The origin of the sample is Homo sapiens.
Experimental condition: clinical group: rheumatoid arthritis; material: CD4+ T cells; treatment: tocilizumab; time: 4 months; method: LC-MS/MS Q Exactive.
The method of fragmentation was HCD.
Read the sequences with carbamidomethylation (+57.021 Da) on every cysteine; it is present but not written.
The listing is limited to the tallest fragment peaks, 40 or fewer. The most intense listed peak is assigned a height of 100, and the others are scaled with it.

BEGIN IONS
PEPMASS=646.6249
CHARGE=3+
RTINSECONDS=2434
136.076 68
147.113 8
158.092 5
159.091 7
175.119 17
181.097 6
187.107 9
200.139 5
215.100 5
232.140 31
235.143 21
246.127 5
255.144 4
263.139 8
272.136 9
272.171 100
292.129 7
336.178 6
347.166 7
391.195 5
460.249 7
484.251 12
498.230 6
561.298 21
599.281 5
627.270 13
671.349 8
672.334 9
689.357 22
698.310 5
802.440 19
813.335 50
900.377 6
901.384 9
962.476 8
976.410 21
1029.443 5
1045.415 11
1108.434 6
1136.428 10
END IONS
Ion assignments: y1 +R (175.119) | y2 +G (232.140) | y3 +D (347.166) | y4 +L (460.249) | y5 +T (561.298) | y6 +Q (689.357) | y7 +I (802.440) | y8 +C (962.476) | b2 +RD (272.136) | b4 +PE (498.230) | b5 +E (627.270) | b6 +A (698.310) | b7 +D (813.335) | b9 +YC (1136.428) | y1-NH3 (158.092) | y6-H2O (671.349) | y6-NH3 (672.334) | y6-H2O^2 (336.178) | a5 (599.281) | a9 (1108.434) | imm(Y) (136.076)
Likeliest peptide: RDPEEADYCIQTLDGR
Probability correct: 0.99
Chemical formula: C79H124N24O31S
Theoretical neutral mass: 1936.8585 Da
Precursor error: -2.9 ppm
Explained intensity: 57%
Backbone bonds with an ion: 13 of 15
Precursor neutral mass: 1936.853 Da
Order taken from the database: R1-D2, P3-E4